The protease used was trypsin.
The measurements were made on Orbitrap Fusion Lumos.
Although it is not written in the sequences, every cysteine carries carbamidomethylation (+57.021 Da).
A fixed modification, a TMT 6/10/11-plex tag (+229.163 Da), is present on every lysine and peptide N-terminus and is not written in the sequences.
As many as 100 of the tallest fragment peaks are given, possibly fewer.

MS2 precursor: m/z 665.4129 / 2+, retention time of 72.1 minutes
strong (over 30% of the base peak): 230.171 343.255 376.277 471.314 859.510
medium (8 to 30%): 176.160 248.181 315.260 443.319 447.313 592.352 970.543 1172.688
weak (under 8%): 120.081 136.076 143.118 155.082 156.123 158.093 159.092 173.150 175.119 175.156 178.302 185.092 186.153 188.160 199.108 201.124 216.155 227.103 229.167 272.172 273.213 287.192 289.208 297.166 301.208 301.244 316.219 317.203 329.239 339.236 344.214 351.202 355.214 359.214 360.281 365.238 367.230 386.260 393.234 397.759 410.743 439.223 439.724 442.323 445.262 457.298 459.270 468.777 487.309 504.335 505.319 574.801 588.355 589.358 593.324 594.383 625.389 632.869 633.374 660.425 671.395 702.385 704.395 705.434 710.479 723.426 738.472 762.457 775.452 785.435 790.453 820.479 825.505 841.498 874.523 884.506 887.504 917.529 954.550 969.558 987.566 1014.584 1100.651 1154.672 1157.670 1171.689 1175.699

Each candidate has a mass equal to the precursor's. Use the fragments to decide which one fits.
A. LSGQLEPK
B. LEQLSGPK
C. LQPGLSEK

Candidate C, LQPGLSEK.

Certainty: 99%
Labelled peaks: 376.28 y1 +K, 505.32 y2 +E, 592.35 y3 +S, 705.43 y4 +L, 762.46 y5 +G, 859.51 y6 +P, 987.57 y7 +Q, 343.26 b1 +L, 471.31 b2 +Q, 625.39 b4 +PG, 738.47 b5 +L, 825.51 b6 +S, 954.55 b7 +E, 487.31 y2-H2O, 344.21 y4-H2O 2+, 841.50 y6-H2O, 969.56 y7-H2O, 970.54 y7-NH3, 315.26 a1, 443.32 a2, 710.48 a5, 230.17 whole tag
Probably co-isolated: SPPPEFAK/2 at m/z 665.89, with 447.31 y2, 594.38 y3, 723.43 y4, 820.48 y5, 917.53 y6, 1014.58 y7